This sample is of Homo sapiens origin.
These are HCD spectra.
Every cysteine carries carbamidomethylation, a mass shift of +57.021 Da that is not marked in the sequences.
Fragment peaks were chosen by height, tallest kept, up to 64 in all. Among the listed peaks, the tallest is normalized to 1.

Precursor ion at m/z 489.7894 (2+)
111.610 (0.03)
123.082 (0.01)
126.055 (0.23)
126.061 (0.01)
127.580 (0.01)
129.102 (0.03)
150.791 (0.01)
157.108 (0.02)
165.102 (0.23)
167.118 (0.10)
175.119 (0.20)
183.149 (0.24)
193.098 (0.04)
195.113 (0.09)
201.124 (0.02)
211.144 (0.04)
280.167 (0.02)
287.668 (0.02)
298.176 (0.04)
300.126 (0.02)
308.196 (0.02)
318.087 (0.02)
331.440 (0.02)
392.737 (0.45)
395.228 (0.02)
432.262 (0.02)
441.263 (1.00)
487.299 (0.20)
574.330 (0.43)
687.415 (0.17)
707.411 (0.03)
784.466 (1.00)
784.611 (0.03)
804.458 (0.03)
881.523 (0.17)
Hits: {"PPPISPSKR": 0.99}
Modifications: none | Molecular formula: C44H75N13O12 | Calculated mass: 977.5658 Da | Precursor mass error: -1.6 ppm | Matched intensity: 86% | Bond coverage: 6 of 8 | Organism: Homo sapiens
Fragment matches:
y1-H2O	157.108
a2	167.118
y1	175.119
int. PI-CO	183.149
b2	195.113
int. IS	201.124
int. PI	211.144
int. PIS-H2O	280.167
y5 2+	287.668
int. PIS	298.176
int. PPI	308.196
y7 2+	392.737
int. PPIS	395.228
y8-H2O 2+	432.262
y8 2+	441.263
y4	487.299
y5	574.330
y6	687.415
y7	784.466
b8	804.458
y8	881.523